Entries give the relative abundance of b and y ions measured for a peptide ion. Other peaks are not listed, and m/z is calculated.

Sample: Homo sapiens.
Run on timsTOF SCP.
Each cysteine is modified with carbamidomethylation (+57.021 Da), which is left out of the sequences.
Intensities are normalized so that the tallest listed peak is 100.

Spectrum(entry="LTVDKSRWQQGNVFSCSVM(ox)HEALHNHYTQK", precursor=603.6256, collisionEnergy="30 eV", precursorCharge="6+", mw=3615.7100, ions=[(557.804,76,"b9++"),(620.807,100,"y10++"),(650.344,84,"b11++"),(676.341,33,"y5"),(707.365,67,"b12++"),(756.900,81,"b13++"),(790.384,68,"y6"),(979.436,64,"y16++"),(1040.527,44,"y8")])

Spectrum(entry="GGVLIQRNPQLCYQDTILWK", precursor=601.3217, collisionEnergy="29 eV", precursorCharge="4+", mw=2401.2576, ions=[(214.119,4,"b3"),(327.203,38,"b4"),(330.708,46,"y5++"),(333.192,53,"y2"),(419.748,37,"b8++"),(440.287,22,"b5"),(446.276,100,"y3"),(452.250,20,"y7++"),(468.275,33,"b9++"),(532.304,52,"b10++"),(533.782,29,"y8++"),(559.360,82,"y4"),(568.345,19,"b6"),(588.846,59,"b11++"),(613.797,31,"y9++"),(660.408,64,"y5"),(668.861,19,"b12++"),(670.339,19,"y10++"),(724.446,10,"b7"),(734.369,17,"y11++"),(750.393,33,"b13++"),(775.435,62,"y6"),(782.895,36,"y12++"),(838.489,45,"b8"),(871.936,22,"b15++"),(903.493,40,"y7"),(917.967,21,"y14++"),(922.460,37,"b16++"),(935.542,9,"b9"),(981.996,29,"y15++"),(1066.557,21,"y8"),(1176.685,21,"b11"),(1226.587,8,"y9"),(1336.715,3,"b12")])

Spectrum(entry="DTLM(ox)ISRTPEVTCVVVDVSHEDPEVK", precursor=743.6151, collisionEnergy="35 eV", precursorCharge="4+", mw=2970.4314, ions=[(217.082,20,"b2"),(246.181,12,"y2"),(330.166,42,"b3"),(375.224,6,"y3"),(417.213,11,"b7++"),(427.206,25,"y7++"),(467.737,28,"b8++"),(470.722,11,"y8++"),(472.277,100,"y4"),(477.201,66,"b4"),(516.263,14,"b9++"),(520.256,25,"y9++"),(577.770,6,"y10++"),(580.784,23,"b10++"),(587.304,16,"y5"),(590.285,11,"b5"),(627.304,20,"y11++"),(630.319,16,"b11++"),(676.838,24,"y12++"),(677.317,13,"b6"),(680.842,15,"b12++"),(716.346,24,"y6"),(726.372,43,"y13++"),(760.858,15,"b13++"),(806.388,62,"y14++"),(810.392,11,"b14++"),(833.419,46,"b7"),(853.405,14,"y7"),(856.912,56,"y15++"),(859.926,9,"b15++"),(906.446,10,"y16++"),(934.466,30,"b8"),(940.437,42,"y8"),(970.967,7,"y17++"),(1016.508,7,"b18++"),(1019.494,14,"y18++"),(1031.519,7,"b9"),(1039.505,9,"y9"),(1154.532,10,"y10"),(1160.562,8,"b10"),(1193.075,5,"b21++"),(1250.588,12,"b22++"),(1253.601,16,"y11"),(1259.630,10,"b11"),(1352.669,12,"y12"),(1360.678,10,"b12")])